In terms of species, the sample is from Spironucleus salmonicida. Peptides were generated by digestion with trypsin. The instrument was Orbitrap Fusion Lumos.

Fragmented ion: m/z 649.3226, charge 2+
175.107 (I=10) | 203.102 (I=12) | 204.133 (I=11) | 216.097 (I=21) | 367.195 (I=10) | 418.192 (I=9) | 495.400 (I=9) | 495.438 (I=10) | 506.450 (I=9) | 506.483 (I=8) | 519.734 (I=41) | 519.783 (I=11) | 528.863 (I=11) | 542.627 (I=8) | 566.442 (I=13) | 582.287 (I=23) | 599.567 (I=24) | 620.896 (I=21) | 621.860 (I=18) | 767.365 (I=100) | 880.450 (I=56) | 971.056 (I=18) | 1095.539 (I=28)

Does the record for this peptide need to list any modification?
No.

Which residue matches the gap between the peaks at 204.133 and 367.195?
The gap equals 163.062 and corresponds to tyrosine (Y), which has a residue mass of 163.063.

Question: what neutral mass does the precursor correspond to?
Taking the proton mass 1.00728 off the m/z and then multiplying by 2 gives 1296.631 Da.

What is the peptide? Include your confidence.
{"TTSQLGQTNYGK": "99%"}

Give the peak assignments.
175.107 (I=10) a2 | 203.102 (I=12) b2 | 204.133 (I=11) y2 | 216.097 (I=21) SQ internal | 367.195 (I=10) y3 | 418.192 (I=9) b4 | 495.400 (I=9) unassigned | 495.438 (I=10) unassigned | 506.450 (I=9) unassigned | 506.483 (I=8) unassigned | 519.734 (I=41) unassigned | 519.783 (I=11) unassigned | 528.863 (I=11) unassigned | 542.627 (I=8) unassigned | 566.442 (I=13) unassigned | 582.287 (I=23) y5 | 599.567 (I=24) unassigned | 620.896 (I=21) unassigned | 621.860 (I=18) unassigned | 767.365 (I=100) y7 | 880.450 (I=56) y8 | 971.056 (I=18) unassigned | 1095.539 (I=28) y10